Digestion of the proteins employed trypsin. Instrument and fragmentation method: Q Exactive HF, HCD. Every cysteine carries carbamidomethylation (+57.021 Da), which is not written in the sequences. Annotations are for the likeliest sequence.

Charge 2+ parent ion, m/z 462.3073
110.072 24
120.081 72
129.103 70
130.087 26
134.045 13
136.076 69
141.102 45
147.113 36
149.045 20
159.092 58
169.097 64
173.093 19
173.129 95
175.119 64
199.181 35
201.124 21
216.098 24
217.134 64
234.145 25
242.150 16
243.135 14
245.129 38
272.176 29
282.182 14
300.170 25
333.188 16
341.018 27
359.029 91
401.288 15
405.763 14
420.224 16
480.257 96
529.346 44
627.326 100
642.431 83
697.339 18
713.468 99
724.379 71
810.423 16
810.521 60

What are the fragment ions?
y(1) = 175.119, b(3) = 282.182, y(3) = 401.288, y(7)^2 = 405.763, y(4) = 529.346, y(5) = 642.431, y(6) = 713.468, y(7) = 810.521

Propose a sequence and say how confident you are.
IPALQILR, probability 0.99

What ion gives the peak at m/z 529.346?
The peak at m/z 529.346 is the ion y(4), which here means the last 4 residues (QILR), charge 1+.